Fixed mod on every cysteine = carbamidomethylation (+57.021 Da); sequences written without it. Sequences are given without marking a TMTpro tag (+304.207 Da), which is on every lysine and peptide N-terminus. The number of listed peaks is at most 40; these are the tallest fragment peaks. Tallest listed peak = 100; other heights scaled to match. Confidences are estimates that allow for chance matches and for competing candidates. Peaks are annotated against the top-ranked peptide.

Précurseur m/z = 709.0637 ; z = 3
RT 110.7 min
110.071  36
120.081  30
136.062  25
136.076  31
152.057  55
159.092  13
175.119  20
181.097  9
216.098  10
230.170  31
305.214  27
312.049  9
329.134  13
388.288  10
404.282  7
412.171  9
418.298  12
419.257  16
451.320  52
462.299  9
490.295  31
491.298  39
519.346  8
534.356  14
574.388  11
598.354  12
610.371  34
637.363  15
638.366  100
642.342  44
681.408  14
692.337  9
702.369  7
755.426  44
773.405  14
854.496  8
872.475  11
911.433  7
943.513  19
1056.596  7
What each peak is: 175.119 (y1), 702.369 (y5), 773.405 (y6), 872.475 (y7), 943.513 (y8), 1056.596 (y9), 642.342 (b3), 755.426 (b4), 854.496 (b5), 110.071 (imm. H), 136.076 (imm. Y), 305.214 (intact tag)
Candidate peptides: {"SSYIVSQIAVAYHNIR": "99%"}
Modifications: only the fixed ones | Formula: C90[13C]7H154N24[15N]2O27 | Intensity explained: 31% | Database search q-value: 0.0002 | Protein match: Cell division cycle protein 23 homolog (CDC23, Q9UJX2) | Residues: 262-277 | Residues whose order the peaks leave open: S1-Y3, S6-Q7, Y12-I15

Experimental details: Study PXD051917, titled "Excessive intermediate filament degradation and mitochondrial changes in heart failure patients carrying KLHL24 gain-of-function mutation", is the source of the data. The biological source of the sample is Homo sapiens. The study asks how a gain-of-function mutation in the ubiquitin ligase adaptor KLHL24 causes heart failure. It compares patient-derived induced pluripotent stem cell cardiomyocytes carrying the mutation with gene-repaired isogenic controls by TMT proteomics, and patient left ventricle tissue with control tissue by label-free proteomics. The digestion used trypsin. Note that the data were acquired on Orbitrap Exploris 480 with HCD fragmentation.